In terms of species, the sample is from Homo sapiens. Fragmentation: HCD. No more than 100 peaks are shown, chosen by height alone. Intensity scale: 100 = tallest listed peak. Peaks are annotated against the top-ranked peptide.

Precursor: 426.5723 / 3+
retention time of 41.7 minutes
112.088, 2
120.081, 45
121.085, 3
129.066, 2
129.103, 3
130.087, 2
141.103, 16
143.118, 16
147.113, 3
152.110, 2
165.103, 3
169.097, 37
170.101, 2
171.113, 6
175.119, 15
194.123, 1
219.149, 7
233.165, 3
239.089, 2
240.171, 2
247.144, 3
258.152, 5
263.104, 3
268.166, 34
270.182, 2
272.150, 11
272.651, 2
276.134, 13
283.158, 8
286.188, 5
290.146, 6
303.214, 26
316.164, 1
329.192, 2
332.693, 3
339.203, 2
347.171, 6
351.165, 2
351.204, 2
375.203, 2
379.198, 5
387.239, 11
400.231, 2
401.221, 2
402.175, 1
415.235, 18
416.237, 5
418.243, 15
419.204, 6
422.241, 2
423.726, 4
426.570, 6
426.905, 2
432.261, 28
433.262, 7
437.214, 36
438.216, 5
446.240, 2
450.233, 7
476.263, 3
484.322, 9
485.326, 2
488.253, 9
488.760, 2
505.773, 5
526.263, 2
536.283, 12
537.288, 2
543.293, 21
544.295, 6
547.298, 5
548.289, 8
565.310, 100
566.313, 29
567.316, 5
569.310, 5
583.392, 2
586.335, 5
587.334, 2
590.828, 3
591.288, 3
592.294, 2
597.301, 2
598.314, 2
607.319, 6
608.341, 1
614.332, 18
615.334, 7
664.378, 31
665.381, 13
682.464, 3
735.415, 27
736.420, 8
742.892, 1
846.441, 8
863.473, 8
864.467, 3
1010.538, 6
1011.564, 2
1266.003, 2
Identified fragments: [(147.113, "y1"), (303.214, "y2"), (152.110, "y2^2"), (418.243, "y3"), (565.310, "y4"), (283.158, "y4^2"), (664.378, "y5"), (332.693, "y5^2"), (735.415, "y6"), (863.473, "y7"), (1010.538, "y8"), (505.773, "y8^2"), (590.828, "y10^2"), (169.097, "b2"), (268.166, "b3"), (415.235, "b4"), (543.293, "b5"), (614.332, "b6"), (129.103, "y1-H2O"), (130.087, "y1-NH3"), (286.188, "y2-NH3"), (400.231, "y3-H2O"), (547.298, "y4-H2O"), (548.289, "y4-NH3"), (846.441, "y7-NH3"), (423.726, "y7-NH3^2"), (526.263, "b5-NH3"), (597.301, "b6-NH3"), (141.103, "a2"), (240.171, "a3"), (387.239, "a4"), (586.335, "a6"), (426.570, "prec^3"), (143.118, "internal AV-CO"), (171.113, "internal AV"), (219.149, "internal VF-CO"), (247.144, "internal VF"), (263.104, "internal FD"), (276.134, "internal FQ"), (347.171, "internal FQA"), (375.203, "internal VFQ"), (419.204, "internal FDR"), (446.240, "internal AVFQ"), (112.088, "immonium R-NH3"), (120.081, "immonium F"), (121.085, "immonium F M+1"), (170.101, "b2 M+1"), (416.237, "b4 M+1"), (426.905, "prec^3 M+1"), (544.295, "b5 M+1"), (566.313, "y4 M+1"), (567.316, "y4 M+2"), (587.334, "a6 M+1"), (615.334, "b6 M+1"), (665.381, "y5 M+1"), (736.420, "y6 M+1")]
Shortlist:
1. PAVFQAVFDRK 99%
Elemental formula: C60H92N16O15; Precursor error: +1.8 ppm; Share of listed intensity explained: 74%; Bonds covered: 10 of 10; Protein match: 5-hydroxytryptamine receptor 3C (HTR3C, Q8WXA8)